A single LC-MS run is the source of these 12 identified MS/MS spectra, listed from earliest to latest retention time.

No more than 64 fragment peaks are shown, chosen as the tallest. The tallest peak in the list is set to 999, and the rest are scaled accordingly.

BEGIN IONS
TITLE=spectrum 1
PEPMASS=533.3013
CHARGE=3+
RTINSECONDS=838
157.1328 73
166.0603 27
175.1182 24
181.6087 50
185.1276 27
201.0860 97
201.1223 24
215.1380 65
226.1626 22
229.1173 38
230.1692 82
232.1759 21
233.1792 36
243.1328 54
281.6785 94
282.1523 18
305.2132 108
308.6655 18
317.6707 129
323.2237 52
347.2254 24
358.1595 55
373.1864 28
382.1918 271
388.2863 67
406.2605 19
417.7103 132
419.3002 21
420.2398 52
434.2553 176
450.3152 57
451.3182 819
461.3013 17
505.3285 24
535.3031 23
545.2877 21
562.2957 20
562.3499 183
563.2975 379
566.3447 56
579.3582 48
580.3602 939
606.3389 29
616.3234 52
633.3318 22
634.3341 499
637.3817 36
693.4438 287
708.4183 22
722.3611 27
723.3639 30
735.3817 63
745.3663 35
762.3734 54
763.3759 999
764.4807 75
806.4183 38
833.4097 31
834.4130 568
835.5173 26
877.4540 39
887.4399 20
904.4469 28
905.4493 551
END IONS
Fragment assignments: 451.3182 -> y1, 226.1626 -> y1^2+, 580.3602 -> y2, 693.4438 -> y3, 347.2254 -> y3^2+, 764.4807 -> y4, 835.5173 -> y5, 434.2553 -> b1, 563.2975 -> b2, 634.3341 -> b3, 763.3759 -> b4, 834.4130 -> b5, 905.4493 -> b6, 562.3499 -> y2-H2O, 281.6785 -> y2-H2O^2+, 545.2877 -> b2-H2O, 616.3234 -> b3-H2O, 745.3663 -> b4-H2O, 887.4399 -> b6-H2O, 406.2605 -> a1, 535.3031 -> a2, 606.3389 -> a3, 735.3817 -> a4, 806.4183 -> a5, 877.4540 -> a6, 157.1328 -> int AL-CO, 185.1276 -> int AL, 201.0860 -> int EA, 215.1380 -> int LE-CO, 243.1328 -> int LE, 305.2132 -> tag ion
First choice: [TMTpro]-EEAEAALEK[TMTpro]
Posterior probability: 99%
Not ruled out: -
Formula: C57[13C]14H118N12[15N]4O24; Bonds covered: 8 of 8; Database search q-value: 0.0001; Precursor neutral mass: 1596.882 Da

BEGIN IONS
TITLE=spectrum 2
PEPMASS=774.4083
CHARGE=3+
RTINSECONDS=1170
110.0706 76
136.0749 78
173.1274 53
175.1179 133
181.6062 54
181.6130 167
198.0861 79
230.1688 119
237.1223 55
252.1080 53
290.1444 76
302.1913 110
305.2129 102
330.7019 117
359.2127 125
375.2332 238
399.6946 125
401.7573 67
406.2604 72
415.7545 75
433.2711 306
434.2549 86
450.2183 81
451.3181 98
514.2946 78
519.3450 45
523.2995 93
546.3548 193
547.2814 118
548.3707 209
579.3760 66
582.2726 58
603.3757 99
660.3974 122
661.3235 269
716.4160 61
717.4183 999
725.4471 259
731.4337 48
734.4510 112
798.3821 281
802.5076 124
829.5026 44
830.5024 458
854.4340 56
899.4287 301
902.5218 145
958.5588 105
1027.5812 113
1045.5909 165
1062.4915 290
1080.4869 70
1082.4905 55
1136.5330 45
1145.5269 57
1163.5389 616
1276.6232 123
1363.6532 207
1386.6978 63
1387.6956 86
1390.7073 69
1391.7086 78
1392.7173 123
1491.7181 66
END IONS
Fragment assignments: 175.1179 -> y1, 375.2332 -> y3, 547.2814 -> y5, 661.3235 -> y6, 798.3821 -> y7, 399.6946 -> y7^2+, 899.4287 -> y8, 450.2183 -> y8^2+, 1062.4915 -> y9, 1163.5389 -> y10, 582.2726 -> y10^2+, 1276.6232 -> y11, 1363.6532 -> y12, 1491.7181 -> y13, 433.2711 -> b1, 546.3548 -> b2, 603.3757 -> b3, 660.3974 -> b4, 717.4183 -> b5, 830.5024 -> b6, 958.5588 -> b7, 1045.5909 -> b8, 237.1223 -> y4-NH3^2+, 1145.5269 -> y10-H2O, 1027.5812 -> b8-H2O, 802.5076 -> a6, 252.1080 -> int HN, 110.0706 -> imm(H), 136.0749 -> imm(Y), 305.2129 -> tag ion
First choice: [TMTpro]-QIGGGIQSITYTHNGDISR
Posterior probability: 99%
Not ruled out: -
Formula: C93[13C]7H162N28[15N]2O33; Bonds covered: 16 of 18; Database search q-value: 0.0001; Precursor neutral mass: 2320.203 Da

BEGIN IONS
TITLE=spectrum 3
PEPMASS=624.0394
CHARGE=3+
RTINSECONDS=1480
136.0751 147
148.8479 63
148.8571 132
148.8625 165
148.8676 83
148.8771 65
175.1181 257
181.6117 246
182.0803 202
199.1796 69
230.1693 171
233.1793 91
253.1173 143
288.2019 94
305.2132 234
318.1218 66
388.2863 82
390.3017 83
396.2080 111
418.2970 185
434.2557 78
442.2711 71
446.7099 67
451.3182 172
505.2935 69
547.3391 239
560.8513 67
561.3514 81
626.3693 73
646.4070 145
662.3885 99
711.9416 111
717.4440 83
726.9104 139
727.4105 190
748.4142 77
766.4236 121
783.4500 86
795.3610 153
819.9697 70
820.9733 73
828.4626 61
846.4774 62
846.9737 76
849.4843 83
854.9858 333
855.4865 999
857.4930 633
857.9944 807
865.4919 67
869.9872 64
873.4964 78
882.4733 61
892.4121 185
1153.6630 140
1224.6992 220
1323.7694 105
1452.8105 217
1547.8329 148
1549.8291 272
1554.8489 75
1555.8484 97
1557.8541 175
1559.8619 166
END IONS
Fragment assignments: 175.1181 -> y1, 1153.6630 -> y7, 1224.6992 -> y8, 1323.7694 -> y9, 662.3885 -> y9^2+, 1452.8105 -> y10, 726.9104 -> y10^2+, 418.2970 -> b1, 547.3391 -> b2, 646.4070 -> b3, 717.4440 -> b4, 711.9416 -> b8^2+, 318.1218 -> y2-NH3, 873.4964 -> b6-H2O, 390.3017 -> a1, 305.2132 -> tag ion, 727.4105 -> y10^2+ M+1
First choice: [TMTpro]-IEVASSVK[TMTpro]LC[Carbamidomethyl]R
Posterior probability: 99%
Not ruled out: -
Formula: C69[13C]14H146N18[15N]4O23S; Bonds covered: 6 of 10; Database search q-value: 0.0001; Precursor neutral mass: 1869.096 Da

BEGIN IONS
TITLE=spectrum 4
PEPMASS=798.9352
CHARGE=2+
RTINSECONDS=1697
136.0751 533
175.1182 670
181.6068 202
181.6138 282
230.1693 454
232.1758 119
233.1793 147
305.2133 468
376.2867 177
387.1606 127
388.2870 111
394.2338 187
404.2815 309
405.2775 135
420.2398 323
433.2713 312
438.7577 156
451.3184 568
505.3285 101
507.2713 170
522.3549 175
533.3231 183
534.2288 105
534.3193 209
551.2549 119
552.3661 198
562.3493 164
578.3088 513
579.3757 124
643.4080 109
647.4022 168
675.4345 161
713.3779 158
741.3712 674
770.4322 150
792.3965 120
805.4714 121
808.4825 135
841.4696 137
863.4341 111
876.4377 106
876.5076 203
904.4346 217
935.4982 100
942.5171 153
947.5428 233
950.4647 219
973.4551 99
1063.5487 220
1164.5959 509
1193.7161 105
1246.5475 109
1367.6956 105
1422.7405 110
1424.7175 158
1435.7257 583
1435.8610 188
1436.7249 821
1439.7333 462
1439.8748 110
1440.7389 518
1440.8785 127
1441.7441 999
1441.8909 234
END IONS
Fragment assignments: 175.1182 -> y1, 551.2549 -> y4, 792.3965 -> y7, 863.4341 -> y8, 950.4647 -> y9, 1063.5487 -> y10, 1164.5959 -> y11, 433.2713 -> b1, 534.3193 -> b2, 647.4022 -> b3, 805.4714 -> b5, 876.5076 -> b6, 947.5428 -> b7, 1422.7405 -> b11, 387.1606 -> y3-NH3, 534.2288 -> y4-NH3, 405.2775 -> a1, 305.2133 -> tag ion
First choice: [TMTpro]-QTLSAAAVFNDR
Posterior probability: 99%
Not ruled out: -
Formula: C63[13C]7H114N18[15N]2O22; Bonds covered: 9 of 11; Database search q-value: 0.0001; Precursor neutral mass: 1595.856 Da

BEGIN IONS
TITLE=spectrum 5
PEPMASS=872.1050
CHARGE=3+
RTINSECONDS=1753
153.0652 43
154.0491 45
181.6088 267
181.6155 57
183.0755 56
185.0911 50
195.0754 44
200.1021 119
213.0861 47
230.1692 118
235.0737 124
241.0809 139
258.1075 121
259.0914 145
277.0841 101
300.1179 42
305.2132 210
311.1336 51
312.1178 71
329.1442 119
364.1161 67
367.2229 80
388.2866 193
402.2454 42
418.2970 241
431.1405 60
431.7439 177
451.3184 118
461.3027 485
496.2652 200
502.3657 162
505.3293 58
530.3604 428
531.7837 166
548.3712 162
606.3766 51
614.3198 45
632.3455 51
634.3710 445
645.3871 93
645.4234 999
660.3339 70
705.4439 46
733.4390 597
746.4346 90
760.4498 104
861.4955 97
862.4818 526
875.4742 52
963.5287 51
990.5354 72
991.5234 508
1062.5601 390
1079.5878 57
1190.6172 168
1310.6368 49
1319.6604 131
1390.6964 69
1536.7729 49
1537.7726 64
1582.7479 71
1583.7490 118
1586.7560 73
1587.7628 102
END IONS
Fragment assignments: 548.3712 -> y2, 645.4234 -> y3, 760.4498 -> y4, 861.4955 -> y5, 990.5354 -> y6, 418.2970 -> b1, 505.3293 -> b2, 634.3710 -> b3, 733.4390 -> b4, 862.4818 -> b5, 991.5234 -> b6, 1062.5601 -> b7, 1190.6172 -> b8, 1319.6604 -> b9, 1390.6964 -> b10, 530.3604 -> y2-H2O, 606.3766 -> a3, 705.4439 -> a4, 963.5287 -> a6, 185.0911 -> int DP-CO, 200.1021 -> int AQ, 213.0861 -> int DP, 235.0737 -> int SM[Oxidation], 241.0809 -> int EE-H2O, 258.1075 -> int QE, 259.0914 -> int EE, 277.0841 -> int M[Oxidation]E, 311.1336 -> int EAQ-H2O, 329.1442 -> int EAQ, 364.1161 -> int SM[Oxidation]E, 645.3871 -> int DPK[TMTpro], 746.4346 -> int TDPK[TMTpro], 305.2132 -> tag ion
First choice: [TMTpro]-LSEVEEAQEASM[Oxidation]ETDPK[TMTpro]P
Posterior probability: 99%
Not ruled out: -
Formula: C98[13C]14H182N22[15N]4O42S; Bonds covered: 15 of 17; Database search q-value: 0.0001; Precursor neutral mass: 2613.293 Da

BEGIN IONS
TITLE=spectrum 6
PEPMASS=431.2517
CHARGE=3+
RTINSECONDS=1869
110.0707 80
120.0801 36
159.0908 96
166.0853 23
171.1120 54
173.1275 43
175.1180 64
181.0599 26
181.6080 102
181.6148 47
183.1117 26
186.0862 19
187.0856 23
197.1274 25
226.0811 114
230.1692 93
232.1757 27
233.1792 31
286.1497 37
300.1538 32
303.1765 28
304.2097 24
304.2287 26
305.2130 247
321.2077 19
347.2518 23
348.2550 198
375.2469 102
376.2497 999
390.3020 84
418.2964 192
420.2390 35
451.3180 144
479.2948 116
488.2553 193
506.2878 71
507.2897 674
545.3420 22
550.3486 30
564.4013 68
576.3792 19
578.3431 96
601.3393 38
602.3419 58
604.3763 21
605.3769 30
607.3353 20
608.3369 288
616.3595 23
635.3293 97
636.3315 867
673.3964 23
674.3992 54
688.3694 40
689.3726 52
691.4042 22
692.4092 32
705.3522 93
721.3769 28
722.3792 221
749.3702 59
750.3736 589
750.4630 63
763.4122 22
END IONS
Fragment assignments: 175.1180 -> y1, 303.1765 -> y2, 488.2553 -> y4, 601.3393 -> y5, 688.3694 -> y6, 418.2964 -> b1, 604.3763 -> b2, 691.4042 -> b3, 286.1497 -> y2-NH3, 673.3964 -> b3-H2O, 390.3020 -> a1, 576.3792 -> a2, 159.0908 -> imm(W), 305.2130 -> tag ion
First choice: [TMTpro]-LWSLGQQR
Posterior probability: 90%
Not ruled out: -
Formula: C52[13C]7H95N15[15N]2O15; Bonds covered: 6 of 7; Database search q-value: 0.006; Precursor neutral mass: 1290.733 Da

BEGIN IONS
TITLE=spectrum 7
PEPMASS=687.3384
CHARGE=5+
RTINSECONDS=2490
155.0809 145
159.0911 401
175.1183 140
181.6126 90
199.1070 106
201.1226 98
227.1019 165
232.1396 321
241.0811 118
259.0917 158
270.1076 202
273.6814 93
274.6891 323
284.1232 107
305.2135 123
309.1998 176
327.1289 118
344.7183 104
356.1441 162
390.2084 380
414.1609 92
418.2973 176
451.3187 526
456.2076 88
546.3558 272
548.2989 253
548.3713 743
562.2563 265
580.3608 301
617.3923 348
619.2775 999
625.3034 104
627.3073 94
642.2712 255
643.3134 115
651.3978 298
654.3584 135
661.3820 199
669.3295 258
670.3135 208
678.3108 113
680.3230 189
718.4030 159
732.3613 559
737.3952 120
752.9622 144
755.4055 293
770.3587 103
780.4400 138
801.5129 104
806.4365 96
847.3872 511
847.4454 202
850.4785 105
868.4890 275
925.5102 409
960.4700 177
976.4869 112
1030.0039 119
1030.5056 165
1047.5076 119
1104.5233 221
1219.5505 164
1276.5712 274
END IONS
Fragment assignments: 451.3187 -> y1, 548.3713 -> y2, 274.6891 -> y2^2+, 806.4365 -> y12^2+, 548.2989 -> b2, 661.3820 -> b3, 718.4030 -> b4, 847.4454 -> b5, 976.4869 -> b6, 356.1441 -> int EEP, 159.0911 -> imm(W), 305.2135 -> tag ion
First choice: [TMTpro]-QDLGEEETEETQQPPLGGEEPTWPK[TMTpro]
Posterior probability: 90%
Not ruled out: -
Formula: C137[13C]14H232N32[15N]4O54; Bonds covered: 8 of 24; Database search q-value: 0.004; Precursor neutral mass: 3431.656 Da

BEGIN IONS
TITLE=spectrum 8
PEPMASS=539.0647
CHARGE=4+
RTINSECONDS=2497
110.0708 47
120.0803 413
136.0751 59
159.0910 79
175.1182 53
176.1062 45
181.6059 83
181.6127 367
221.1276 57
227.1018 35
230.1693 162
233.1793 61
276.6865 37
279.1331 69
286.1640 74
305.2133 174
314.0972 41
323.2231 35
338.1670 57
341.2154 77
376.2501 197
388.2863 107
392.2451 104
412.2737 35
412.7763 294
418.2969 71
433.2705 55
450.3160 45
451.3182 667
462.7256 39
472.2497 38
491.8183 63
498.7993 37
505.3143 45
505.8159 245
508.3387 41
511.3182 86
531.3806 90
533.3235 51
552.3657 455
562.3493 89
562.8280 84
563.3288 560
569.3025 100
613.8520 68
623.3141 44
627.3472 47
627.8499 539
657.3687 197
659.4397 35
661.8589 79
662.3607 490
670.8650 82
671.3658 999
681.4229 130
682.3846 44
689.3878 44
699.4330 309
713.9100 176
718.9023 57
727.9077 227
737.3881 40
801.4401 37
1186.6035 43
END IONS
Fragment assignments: 451.3182 -> y1, 552.3657 -> y2, 276.6865 -> y2^2+, 699.4330 -> y3, 392.2451 -> b1, 412.7763 -> b2^2+, 505.8159 -> b3^2+, 563.3288 -> b4^2+, 627.8499 -> b5^2+, 671.3658 -> b6^2+, 727.9077 -> b7^2+, 801.4401 -> b8^2+, 681.4229 -> y3-H2O, 341.2154 -> y3-H2O^2+, 662.3607 -> b6-H2O^2+, 718.9023 -> b7-H2O^2+, 120.0803 -> imm(F), 159.0910 -> imm(W), 305.2133 -> tag ion
First choice: [TMTpro]-SK[TMTpro]WDESIFTK[TMTpro]
Posterior probability: 99%
Not ruled out: -
Formula: C81[13C]21H160N16[15N]6O27; Bonds covered: 9 of 9; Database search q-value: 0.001; Precursor neutral mass: 2152.230 Da

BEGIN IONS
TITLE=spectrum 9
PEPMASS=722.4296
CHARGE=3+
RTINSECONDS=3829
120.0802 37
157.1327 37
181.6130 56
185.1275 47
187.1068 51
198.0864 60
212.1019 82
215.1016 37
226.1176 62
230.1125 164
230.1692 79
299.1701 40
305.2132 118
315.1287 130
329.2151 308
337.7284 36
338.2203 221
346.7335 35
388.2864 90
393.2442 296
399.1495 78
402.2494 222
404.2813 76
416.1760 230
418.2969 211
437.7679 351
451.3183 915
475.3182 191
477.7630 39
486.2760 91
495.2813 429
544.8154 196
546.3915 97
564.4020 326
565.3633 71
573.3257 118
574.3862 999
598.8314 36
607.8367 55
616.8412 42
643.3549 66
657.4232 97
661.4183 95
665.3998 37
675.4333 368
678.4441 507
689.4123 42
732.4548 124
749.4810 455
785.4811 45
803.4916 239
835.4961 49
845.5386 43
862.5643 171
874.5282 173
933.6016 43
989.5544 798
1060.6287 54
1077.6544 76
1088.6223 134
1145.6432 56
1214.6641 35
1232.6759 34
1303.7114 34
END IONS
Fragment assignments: 451.3183 -> y1, 564.4020 -> y2, 678.4441 -> y3, 749.4810 -> y4, 862.5643 -> y5, 933.6016 -> y6, 1077.6544 -> y8, 418.2969 -> b1, 475.3182 -> b2, 574.3862 -> b3, 675.4333 -> b4, 803.4916 -> b5, 874.5282 -> b6, 989.5544 -> b7, 1088.6223 -> b8, 1145.6432 -> b9, 1232.6759 -> b10, 1303.7114 -> b11, 661.4183 -> y3-NH3, 732.4548 -> y4-NH3, 845.5386 -> y5-NH3, 1060.6287 -> y8-NH3, 657.4232 -> b4-H2O, 785.4811 -> b5-H2O, 1214.6641 -> b10-H2O, 546.3915 -> a3, 157.1327 -> int AL-CO, 185.1275 -> int AL, 187.1068 -> int DV-CO, 212.1019 -> int TQ-H2O, 215.1016 -> int DV, 230.1125 -> int TQ, 299.1701 -> int LAN, 315.1287 -> int QAD, 416.1760 -> int TQAD, 305.2132 -> tag ion
First choice: [TMTpro]-LGVTQADVGSALANLK[TMTpro]
Posterior probability: 99%
Not ruled out: -
Formula: C83[13C]14H167N21[15N]4O29; Bonds covered: 15 of 15; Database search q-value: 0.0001; Precursor neutral mass: 2164.267 Da

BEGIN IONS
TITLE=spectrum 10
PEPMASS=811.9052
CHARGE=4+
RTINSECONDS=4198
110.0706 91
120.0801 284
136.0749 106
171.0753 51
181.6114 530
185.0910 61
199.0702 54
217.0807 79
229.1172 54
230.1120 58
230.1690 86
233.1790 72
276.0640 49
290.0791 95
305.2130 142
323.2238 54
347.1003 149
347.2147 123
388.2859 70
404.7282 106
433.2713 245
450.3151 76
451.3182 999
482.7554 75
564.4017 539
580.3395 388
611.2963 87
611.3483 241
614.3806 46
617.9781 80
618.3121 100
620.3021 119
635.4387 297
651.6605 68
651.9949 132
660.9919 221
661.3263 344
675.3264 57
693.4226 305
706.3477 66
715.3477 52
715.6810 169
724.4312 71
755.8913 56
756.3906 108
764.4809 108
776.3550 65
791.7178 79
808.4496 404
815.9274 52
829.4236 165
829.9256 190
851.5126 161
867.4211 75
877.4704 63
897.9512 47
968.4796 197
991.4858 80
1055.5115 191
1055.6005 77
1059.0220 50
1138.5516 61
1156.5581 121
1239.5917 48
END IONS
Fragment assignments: 451.3182 -> y1, 564.4017 -> y2, 635.4387 -> y3, 764.4809 -> y4, 851.5126 -> y5, 1055.6005 -> y7, 433.2713 -> b1, 580.3395 -> b2, 693.4226 -> b3, 808.4496 -> b4, 968.4796 -> b5, 1055.5115 -> b6, 1156.5581 -> b7, 1138.5516 -> b7-H2O, 1239.5917 -> b8-H2O, 199.0702 -> int SE-H2O, 217.0807 -> int SE, 229.1172 -> int LD, 230.1120 -> int TQ, 276.0640 -> int DC[Carbamidomethyl], 290.0791 -> int C[Carbamidomethyl]E, 347.1003 -> int C[Carbamidomethyl]EG, 120.0801 -> imm(F), 305.2130 -> tag ion
First choice: [TMTpro]-QFLDC[Carbamidomethyl]STTQSDLSLC[Carbamidomethyl]EGFSEALK[TMTpro]
Posterior probability: 99%
Not ruled out: -
Formula: C127[13C]14H224N30[15N]4O48S2; Bonds covered: 13 of 22; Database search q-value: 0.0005; Precursor neutral mass: 3243.592 Da

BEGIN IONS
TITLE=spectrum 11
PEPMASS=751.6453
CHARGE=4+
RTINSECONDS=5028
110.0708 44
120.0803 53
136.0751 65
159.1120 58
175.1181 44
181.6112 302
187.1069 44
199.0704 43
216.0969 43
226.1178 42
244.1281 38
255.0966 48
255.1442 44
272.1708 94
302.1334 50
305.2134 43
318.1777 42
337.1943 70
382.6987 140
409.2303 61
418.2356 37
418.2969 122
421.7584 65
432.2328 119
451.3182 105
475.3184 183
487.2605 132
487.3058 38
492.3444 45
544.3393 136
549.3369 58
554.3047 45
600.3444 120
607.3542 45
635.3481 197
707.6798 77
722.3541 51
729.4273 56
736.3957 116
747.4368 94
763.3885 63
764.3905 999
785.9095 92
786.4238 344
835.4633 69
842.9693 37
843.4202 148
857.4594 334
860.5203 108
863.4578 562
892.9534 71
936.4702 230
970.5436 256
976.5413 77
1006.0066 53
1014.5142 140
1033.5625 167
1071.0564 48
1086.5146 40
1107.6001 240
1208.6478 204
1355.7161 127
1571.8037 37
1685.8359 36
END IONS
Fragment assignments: 175.1181 -> y1, 272.1708 -> y2, 487.2605 -> y4, 600.3444 -> y5, 786.4238 -> y6, 857.4594 -> y7, 970.5436 -> y8, 1107.6001 -> y9, 554.3047 -> y9^2+, 1208.6478 -> y10, 1355.7161 -> y11, 785.9095 -> y13^2+, 1685.8359 -> y14, 843.4202 -> y14^2+, 892.9534 -> y15^2+, 936.4702 -> y16^2+, 1014.5142 -> y18^2+, 1071.0564 -> y19^2+, 418.2969 -> b1, 475.3184 -> b2, 635.3481 -> b3, 764.3905 -> b4, 863.4578 -> b5, 976.5413 -> b6, 1033.5625 -> b7, 255.1442 -> y2-NH3, 1006.0066 -> y18-NH3^2+, 607.3542 -> a3, 736.3957 -> a4, 835.4633 -> a5, 159.1120 -> int VS-CO, 187.1069 -> int VS, 216.0969 -> int SQ, 226.1178 -> int GVS-H2O, 244.1281 -> int GVS, 302.1334 -> int SVD, 110.0708 -> imm(H), 120.0803 -> imm(F), 305.2134 -> tag ion
First choice: [TMTpro]-LGC[Carbamidomethyl]EVLGVSVDSQFTHLAWINTPR
Posterior probability: 99%
Not ruled out: -
Formula: C128[13C]7H212N34[15N]2O39S; Bonds covered: 21 of 23; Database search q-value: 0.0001; Precursor neutral mass: 3002.552 Da

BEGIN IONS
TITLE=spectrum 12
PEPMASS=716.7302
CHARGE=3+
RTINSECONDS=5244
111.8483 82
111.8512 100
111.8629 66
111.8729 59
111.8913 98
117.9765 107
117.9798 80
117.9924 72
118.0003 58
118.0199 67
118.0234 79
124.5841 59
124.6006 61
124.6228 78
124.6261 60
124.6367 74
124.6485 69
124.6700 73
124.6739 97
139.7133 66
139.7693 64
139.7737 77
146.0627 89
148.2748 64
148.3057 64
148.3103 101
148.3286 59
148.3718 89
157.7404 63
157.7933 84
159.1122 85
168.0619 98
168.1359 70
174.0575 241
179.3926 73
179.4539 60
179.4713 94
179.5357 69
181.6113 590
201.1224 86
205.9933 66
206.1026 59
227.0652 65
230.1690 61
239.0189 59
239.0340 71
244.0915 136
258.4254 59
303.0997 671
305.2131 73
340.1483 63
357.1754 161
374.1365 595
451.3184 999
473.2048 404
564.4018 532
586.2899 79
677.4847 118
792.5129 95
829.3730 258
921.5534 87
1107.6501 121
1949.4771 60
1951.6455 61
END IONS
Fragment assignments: 451.3184 -> y1, 564.4018 -> y2, 677.4847 -> y3, 792.5129 -> y4, 921.5534 -> y5, 1107.6501 -> y7, 174.0575 -> b1, 303.0997 -> b2, 374.1365 -> b3, 473.2048 -> b4, 586.2899 -> b5, 829.3730 -> b7, 146.0627 -> a1, 244.0915 -> int NE, 357.1754 -> int LNE, 305.2131 -> tag ion
First choice: [Acetyl]-MEAVLNELVSVEDLLK[TMTpro]
Posterior probability: 99%
Not ruled out: -
Formula: C89[13C]7H163N19[15N]2O31S; Bonds covered: 12 of 15; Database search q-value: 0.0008; Precursor neutral mass: 2147.169 Da

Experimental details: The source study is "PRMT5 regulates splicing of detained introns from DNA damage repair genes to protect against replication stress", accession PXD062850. The sample was taken from Homo sapiens. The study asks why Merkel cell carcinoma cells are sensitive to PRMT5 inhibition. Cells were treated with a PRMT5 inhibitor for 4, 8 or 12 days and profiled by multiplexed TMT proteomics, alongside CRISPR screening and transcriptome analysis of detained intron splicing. The digesting enzyme was trypsin. Instrument: Orbitrap Eclipse; fragmentation: HCD.